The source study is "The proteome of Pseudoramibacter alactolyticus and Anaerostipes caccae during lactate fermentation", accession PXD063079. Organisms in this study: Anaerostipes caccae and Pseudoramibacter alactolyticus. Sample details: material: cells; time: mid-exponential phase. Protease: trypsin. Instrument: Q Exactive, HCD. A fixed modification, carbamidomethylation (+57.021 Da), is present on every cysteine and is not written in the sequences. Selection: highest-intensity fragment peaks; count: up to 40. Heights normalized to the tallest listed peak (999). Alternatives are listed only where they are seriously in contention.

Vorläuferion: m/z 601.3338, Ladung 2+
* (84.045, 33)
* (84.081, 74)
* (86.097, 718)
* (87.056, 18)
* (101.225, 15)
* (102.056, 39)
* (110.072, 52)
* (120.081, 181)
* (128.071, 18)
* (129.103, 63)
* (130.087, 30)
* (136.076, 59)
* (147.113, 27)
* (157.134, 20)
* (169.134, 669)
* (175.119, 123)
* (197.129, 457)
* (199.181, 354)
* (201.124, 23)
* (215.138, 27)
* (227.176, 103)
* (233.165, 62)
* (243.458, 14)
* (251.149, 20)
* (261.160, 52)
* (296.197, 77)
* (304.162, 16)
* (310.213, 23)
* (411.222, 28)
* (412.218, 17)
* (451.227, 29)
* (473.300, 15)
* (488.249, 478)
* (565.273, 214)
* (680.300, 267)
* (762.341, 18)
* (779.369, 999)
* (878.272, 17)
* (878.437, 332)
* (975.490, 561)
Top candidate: LLPVVDNFER
Confidence: 99%
Calculated mass: 1200.6503 Da
Mass error: +2.3 ppm
Source protein: Protein GrpE (grpE, B0ME08)
Protein positions: 93-102
Neutral mass: 1200.653 Da
Order not shown by the fragments: none
Marked peaks: 84.045 -> E-H2O immonium | 86.097 -> L/I immonium | 87.056 -> N immonium | 102.056 -> E immonium | 120.081 -> F immonium | 169.134 -> int(PV-CO) | 175.119 -> y1 | 197.129 -> int(PV) | 199.181 -> a2 | 227.176 -> b2 | 296.197 -> int(PVV) | 304.162 -> y2 | 310.213 -> int(LPV) | 411.222 -> int(PVVD) | 451.227 -> y3 | 488.249 -> y8++ | 565.273 -> y4 | 680.300 -> y5 | 762.341 -> y6-NH3 | 779.369 -> y6 | 878.437 -> y7 | 975.490 -> y8